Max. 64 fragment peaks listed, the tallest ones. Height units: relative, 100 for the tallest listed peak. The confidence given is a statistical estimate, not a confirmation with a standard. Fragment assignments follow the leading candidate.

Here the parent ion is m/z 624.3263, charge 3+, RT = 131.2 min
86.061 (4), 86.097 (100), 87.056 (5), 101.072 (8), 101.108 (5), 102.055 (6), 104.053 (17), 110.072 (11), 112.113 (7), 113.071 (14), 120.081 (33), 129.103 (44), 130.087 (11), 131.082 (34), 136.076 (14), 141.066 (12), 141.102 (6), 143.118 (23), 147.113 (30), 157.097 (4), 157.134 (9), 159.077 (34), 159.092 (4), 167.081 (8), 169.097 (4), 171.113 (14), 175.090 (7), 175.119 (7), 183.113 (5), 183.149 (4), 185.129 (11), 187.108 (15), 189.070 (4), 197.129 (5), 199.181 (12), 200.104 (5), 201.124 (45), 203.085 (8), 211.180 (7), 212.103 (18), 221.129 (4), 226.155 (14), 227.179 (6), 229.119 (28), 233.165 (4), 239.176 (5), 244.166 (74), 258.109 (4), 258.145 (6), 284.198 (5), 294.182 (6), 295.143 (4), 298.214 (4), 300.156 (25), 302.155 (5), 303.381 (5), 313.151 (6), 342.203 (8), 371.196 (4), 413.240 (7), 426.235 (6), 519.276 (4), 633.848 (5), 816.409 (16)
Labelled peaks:
y1 +K 147.113
y4 +KDE 519.276
y7 +PAE 816.409
b2 +DL 229.119
b3 +A 300.156
b4 +I 413.240
y1-18 129.103
y1-17 130.087
y2-18 258.145
a2 201.124
internal LLG 284.198
internal LAI 298.214
internal LGM 302.155
internal PAEK 426.235
imm. L/I 86.097
imm. K 101.108
imm. E 102.055
imm. M 104.053
Best match: DLAILLGMLDPAEKDEK
Match confidence: good, 90%
Other contenders: none found
Mods: none; Formula: C82H139N19O28S; Calculated mass: 1869.9758 Da; Share of listed intensity explained: 42%; Bond coverage: 6 of 16; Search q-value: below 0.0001; Organism: Felis catus; Measured neutral mass: 1869.957 Da; Order not shown by the fragments: D1-L2, L5-D10, P11-E13, K14-E16

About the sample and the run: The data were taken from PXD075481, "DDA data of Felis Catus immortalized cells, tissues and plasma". The sample was sourced from Felis catus. Digestion of the proteins employed trypsin. Instrument used: Q Exactive HF. Fragmentation used: HCD.